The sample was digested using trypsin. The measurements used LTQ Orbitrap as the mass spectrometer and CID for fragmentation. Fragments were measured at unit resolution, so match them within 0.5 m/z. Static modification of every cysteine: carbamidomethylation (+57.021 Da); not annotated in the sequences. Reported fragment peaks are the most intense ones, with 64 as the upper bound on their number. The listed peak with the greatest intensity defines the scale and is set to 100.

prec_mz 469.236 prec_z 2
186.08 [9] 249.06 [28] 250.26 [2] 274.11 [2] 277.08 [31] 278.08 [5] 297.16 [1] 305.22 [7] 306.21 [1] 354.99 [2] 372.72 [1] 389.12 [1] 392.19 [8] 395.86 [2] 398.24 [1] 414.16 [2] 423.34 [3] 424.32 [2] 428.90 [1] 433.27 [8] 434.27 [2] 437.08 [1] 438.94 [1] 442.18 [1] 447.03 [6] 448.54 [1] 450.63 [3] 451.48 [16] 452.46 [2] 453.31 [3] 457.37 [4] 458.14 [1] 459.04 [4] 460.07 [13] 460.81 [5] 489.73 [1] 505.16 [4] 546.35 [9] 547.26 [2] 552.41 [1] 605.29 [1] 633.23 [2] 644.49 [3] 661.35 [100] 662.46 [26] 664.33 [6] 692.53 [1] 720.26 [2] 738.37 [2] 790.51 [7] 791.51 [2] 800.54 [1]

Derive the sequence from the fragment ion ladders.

Given a precursor m/z of 469.236 and a charge of 2+, the neutral mass equals 936.457 Da.

For the y series, read from the C-terminus and start from water plus a proton (19.018):
y? 305.22: +286.20 = an unresolved gap
y? 433.27: +128.05 = K/Q
y? 546.35: +113.08 = L/I
y? 661.35: +115.00 = D
y? 790.51: +129.16 = E
Spacing between the final y ion and MH+: 146.95 = F

b ladder as read from the N-terminus, with a proton (1.007) as the base:
b2 277.08: +276.07 = a mass that would fit E + F, or E + M(+15.99), or L/I + Y
b3 392.19: +115.11 = D
b4 505.16: +112.97 = L/I
b6 720.26: +215.10 = a mass that would fit K/Q + S, or N + T
From the last b ion up to MH+ less water: 199.19 = a mass that would fit A + K/Q

From b 720.26, y 305.22 and the neutral mass: 87.01 = S

What the steps support is FEDL(K/Q)S<gap 199.19>; they leave the rest open. Each L may be isoleucine.

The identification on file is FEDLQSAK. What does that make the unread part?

199.19 = AK (calculated 199.132)
Whole peptide: calculated 936.455 Da, measured 936.457.

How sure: secure
Explained peaks:
m/z 305.22: y3
m/z 433.27: y4
m/z 546.35: y5
m/z 661.35: y6
m/z 790.51: y7
m/z 277.08: b2
m/z 392.19: b3
m/z 505.16: b4
m/z 720.26: b6
m/z 644.49: y6-NH3
m/z 249.06: a2
m/z 460.07: prec-H2O 2+
m/z 434.27: y4 13C
m/z 547.26: y5 13C
m/z 662.46: y6 13C